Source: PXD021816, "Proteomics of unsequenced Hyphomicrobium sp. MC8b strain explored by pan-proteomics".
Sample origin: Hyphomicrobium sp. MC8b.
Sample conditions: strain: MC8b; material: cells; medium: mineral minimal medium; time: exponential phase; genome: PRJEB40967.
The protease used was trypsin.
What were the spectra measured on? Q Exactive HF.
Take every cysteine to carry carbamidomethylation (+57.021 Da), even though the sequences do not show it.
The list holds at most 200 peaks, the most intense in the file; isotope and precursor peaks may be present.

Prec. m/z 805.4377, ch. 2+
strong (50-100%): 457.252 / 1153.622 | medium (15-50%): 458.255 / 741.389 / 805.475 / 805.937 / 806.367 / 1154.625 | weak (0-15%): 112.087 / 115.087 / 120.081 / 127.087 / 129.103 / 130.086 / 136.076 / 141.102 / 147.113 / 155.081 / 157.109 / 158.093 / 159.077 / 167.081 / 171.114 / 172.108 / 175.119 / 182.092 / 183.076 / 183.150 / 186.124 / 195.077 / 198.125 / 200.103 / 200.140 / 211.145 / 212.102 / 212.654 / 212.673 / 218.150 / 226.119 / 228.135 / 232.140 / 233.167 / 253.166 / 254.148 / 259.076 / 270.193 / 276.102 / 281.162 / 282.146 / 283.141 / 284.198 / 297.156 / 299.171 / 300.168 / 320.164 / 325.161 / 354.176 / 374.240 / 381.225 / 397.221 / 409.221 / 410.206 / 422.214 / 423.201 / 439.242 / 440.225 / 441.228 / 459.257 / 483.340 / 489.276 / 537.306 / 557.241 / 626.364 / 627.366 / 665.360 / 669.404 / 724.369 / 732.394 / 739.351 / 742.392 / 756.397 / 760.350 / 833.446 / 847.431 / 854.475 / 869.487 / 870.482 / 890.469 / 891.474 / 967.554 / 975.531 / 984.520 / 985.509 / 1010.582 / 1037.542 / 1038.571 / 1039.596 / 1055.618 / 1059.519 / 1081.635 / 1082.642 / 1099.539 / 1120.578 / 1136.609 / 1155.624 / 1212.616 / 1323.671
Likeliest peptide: LRQLDDILADPQGR 0.99
Calculated monoisotopic mass: 1608.8584 Da
Mass error: +1.5 ppm
Matched intensity: 61%
Backbone bonds with an ion: 10 of 13
Protein: Small ribosomal subunit protein uS2 (rpsB, N0B5J7)
Fragment annotation: 112.087 -> imm R-NH3, 157.109 -> y1-H2O, 158.093 -> y1-NH3, 175.119 -> y1, 198.125 -> internal PQ-CO, 226.119 -> internal PQ, 232.140 -> y2, 253.166 -> b2-NH3, 270.193 -> b2, 283.141 -> internal PQG, 381.225 -> b3-NH3, 439.242 -> y4-H2O, 440.225 -> y4-NH3, 441.228 -> y4-NH3 13C, 457.252 -> y4, 458.255 -> y4 13C, 459.257 -> y4 13C2, 626.364 -> b5, 627.366 -> b5 13C, 724.369 -> b6-NH3, 741.389 -> b6, 742.392 -> b6 13C, 756.397 -> y7, 854.475 -> b7, 869.487 -> y8, 870.482 -> y8 13C, 967.554 -> b8, 984.520 -> y9, 1099.539 -> y10, 1136.609 -> b10-NH3, 1153.622 -> b10, 1154.625 -> b10 13C, 1155.624 -> b10 13C2, 1212.616 -> y11, 1323.671 -> y12-NH3